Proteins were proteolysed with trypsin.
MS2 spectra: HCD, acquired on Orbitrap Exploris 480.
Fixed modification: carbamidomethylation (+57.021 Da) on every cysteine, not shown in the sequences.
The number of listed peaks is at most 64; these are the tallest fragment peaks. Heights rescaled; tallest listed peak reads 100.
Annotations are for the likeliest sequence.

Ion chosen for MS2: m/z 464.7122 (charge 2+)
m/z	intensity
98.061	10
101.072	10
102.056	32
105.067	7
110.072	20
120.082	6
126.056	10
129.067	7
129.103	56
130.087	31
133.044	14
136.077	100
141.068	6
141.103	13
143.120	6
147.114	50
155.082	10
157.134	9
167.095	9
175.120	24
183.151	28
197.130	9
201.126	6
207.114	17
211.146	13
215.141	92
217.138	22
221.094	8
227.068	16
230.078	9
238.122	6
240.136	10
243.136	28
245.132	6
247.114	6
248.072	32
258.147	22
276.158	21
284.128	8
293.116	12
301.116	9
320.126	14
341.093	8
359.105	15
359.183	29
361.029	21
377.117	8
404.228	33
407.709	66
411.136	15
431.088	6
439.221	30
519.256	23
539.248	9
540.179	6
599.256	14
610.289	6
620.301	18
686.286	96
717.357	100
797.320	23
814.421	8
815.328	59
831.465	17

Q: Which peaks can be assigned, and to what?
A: 136.08 (imm(Y)); 686.29 (y5+); 215.14 (a2+); 815.33 (y6+); 129.10 (y1-H2O+); 147.11 (y1+); 102.06 (imm(E)); 130.09 (y1-NH3+); 439.22 (y3+); 243.14 (b2+); 797.32 (y6-H2O+); 258.15 (y2-H2O+); 276.16 (y2+); 411.14 (internal SCY); 359.11 (internal ESC-H2O); 133.04 (imm(C(cam))); 599.26 (y4+); 377.12 (internal ESC); 540.18 (internal ESCY)

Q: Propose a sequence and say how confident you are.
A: LESCYEK (confidence 99%)

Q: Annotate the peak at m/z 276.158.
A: The peak at m/z 276.158 is the ion y2+, which here means the last 2 residues (EK), charge 1+.

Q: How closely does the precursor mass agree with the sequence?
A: m/z calculated: 464.7077. Resulting error: +9.8 ppm.

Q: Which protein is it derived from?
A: LRP16 protein (732954, Q1HPZ5), residues 194 to 200.

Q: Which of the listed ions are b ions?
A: b2.